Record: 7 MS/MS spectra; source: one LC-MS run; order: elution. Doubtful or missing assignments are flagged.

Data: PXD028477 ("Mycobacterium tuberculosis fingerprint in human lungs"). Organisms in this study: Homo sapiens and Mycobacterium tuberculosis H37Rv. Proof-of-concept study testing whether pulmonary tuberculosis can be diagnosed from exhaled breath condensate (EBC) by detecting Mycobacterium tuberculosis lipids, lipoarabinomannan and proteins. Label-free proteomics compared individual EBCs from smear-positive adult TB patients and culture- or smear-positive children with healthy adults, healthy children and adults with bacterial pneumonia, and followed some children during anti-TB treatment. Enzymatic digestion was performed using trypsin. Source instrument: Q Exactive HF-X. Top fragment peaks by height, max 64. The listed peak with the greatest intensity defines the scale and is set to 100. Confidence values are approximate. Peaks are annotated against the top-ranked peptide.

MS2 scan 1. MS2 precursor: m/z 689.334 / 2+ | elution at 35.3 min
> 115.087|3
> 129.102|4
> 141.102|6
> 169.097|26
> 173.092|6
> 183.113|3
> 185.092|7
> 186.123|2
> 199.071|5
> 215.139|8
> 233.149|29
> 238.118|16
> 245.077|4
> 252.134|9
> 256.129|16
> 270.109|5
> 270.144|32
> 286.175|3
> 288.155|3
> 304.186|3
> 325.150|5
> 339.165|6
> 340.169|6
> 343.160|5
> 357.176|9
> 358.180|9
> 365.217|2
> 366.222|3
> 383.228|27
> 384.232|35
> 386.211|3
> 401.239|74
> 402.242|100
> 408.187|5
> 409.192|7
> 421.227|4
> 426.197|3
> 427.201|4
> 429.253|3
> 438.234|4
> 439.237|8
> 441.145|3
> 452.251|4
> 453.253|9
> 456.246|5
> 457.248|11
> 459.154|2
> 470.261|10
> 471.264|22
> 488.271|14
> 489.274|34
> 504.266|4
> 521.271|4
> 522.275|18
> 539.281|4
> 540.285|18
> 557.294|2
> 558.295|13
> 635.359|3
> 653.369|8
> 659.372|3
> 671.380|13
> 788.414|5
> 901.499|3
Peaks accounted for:
- 129.102: y1-H2O+
- 245.077: b2+
- 459.154: b4-H2O+
- 558.295: y10-H2O++
- 659.372: y6+
- 788.414: y7+
- 901.499: y8+
Candidates, best first:
1. EDMTLEEAQIAK, low, 60%

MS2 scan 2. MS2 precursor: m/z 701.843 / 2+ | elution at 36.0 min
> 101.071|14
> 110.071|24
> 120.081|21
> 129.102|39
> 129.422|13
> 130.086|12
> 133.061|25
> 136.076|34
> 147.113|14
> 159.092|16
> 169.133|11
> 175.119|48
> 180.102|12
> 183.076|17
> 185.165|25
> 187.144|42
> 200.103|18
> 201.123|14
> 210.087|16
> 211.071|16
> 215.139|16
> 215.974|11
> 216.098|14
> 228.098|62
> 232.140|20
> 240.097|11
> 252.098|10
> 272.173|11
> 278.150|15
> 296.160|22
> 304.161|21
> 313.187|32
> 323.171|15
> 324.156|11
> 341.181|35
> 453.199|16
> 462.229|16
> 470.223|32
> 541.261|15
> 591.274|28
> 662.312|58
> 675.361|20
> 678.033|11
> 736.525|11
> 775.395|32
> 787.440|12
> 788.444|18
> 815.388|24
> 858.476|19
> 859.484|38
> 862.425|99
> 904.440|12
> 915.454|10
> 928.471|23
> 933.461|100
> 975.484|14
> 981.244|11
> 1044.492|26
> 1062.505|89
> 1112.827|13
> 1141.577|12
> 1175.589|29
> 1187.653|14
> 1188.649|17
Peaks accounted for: no assignments
Candidates, best first: no confident match

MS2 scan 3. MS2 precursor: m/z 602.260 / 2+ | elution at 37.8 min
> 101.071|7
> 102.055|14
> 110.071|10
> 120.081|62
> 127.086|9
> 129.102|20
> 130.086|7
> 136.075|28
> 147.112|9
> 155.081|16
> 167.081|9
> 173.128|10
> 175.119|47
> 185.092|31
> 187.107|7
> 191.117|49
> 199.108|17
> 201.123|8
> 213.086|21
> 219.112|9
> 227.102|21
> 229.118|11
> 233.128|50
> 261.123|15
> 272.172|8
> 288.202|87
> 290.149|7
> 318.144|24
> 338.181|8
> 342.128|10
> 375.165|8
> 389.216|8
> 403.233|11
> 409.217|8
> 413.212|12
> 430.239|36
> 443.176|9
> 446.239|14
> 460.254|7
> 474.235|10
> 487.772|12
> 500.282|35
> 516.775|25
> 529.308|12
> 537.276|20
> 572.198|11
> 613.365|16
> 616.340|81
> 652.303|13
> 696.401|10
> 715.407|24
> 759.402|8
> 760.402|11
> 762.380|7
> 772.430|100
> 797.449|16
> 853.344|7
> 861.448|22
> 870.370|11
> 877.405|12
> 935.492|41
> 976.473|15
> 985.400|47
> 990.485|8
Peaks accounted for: no assignments
Candidates, best first: no peptide assigned
Some peaks fit a peptide that may have been co-isolated: DPETM(+15.99)IPDIR (2+), giving y1+ 175.119, b2+ 213.086, y2+ 288.202, b3+ 342.128, y3+ 403.233, b4+ 443.176, y4+ 500.282, y5+ 613.365, y6+ 760.402, y7+ 861.448

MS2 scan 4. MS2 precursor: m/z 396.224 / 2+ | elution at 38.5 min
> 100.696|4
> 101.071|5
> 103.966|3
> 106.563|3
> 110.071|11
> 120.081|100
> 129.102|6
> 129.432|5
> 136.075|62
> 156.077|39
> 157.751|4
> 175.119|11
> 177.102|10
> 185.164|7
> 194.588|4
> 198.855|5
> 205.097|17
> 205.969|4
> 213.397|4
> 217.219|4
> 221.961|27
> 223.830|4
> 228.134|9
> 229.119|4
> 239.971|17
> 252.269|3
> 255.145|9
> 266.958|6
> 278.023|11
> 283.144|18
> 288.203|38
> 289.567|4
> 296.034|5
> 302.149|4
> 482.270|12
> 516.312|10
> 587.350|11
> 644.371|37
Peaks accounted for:
- 120.081: imm(F)
- 175.119: y1+
- 177.102: a2+
- 205.097: b2+
- 229.119: internal LD
- 288.203: y2+
- 516.312: y4+
- 587.350: y5+
- 644.371: y6+
Candidates, best first:
1. FGALDLR, moderate, 80%

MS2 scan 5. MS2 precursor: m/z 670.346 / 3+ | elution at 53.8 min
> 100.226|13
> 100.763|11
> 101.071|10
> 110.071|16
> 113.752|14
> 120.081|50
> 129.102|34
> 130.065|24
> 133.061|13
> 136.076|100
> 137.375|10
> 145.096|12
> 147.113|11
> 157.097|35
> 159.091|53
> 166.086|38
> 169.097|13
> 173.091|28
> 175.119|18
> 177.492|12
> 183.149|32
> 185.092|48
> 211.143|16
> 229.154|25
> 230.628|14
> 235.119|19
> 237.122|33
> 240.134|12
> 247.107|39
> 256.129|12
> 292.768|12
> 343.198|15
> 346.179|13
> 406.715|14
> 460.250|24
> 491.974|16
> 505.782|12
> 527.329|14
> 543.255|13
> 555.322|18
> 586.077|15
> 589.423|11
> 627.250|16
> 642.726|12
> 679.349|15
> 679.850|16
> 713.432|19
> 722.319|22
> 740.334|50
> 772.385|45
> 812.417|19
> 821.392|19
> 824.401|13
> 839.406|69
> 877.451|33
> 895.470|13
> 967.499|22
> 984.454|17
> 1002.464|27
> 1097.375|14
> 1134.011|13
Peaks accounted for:
- 110.071: imm(H)
- 120.081: imm(F)
- 157.097: a2+
- 159.091: imm(W)
- 175.119: y1+
- 185.092: b2+
- 240.134: internal APA
- 256.129: b3+
- 527.329: y5+
- 679.349: y13++
- 679.850: y13++ 13C
- 713.432: y7+
- 772.385: y14++
- 824.401: b8+
- 877.451: y16++
Candidates, best first:
1. SPAPLWGDTSFHSVAPALR, high, 90%

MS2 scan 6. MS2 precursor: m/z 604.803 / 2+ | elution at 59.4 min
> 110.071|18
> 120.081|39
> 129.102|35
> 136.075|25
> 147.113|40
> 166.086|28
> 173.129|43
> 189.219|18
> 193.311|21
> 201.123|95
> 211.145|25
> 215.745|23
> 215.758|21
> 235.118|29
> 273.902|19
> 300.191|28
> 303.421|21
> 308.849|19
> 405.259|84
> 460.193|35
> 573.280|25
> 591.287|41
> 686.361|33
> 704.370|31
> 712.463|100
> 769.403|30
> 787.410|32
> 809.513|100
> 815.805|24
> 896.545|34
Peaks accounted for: no assignments
Candidates, best first: no reliable match
Some peaks fit a peptide that may have been co-isolated: ENPHILTLSPPILLEK (3+), giving y1+ 147.113, b5+ 591.287, b6+ 704.370, y6+ 712.463, y7+ 809.513, y8+ 896.545

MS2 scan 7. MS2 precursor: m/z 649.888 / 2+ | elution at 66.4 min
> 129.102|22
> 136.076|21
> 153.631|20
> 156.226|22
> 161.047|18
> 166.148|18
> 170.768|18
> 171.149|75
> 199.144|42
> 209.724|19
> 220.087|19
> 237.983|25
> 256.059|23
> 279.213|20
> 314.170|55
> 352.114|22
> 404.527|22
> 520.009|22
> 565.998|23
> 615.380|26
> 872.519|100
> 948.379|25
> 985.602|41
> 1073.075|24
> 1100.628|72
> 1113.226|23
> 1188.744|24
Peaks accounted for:
- 171.149: a2+
- 199.144: b2+
- 314.170: b3+
- 615.380: y5+
- 872.519: y8+
- 985.602: y9+
- 1100.628: y10+
Candidates, best first:
1. VVDLGTVIDVLR, high, 90%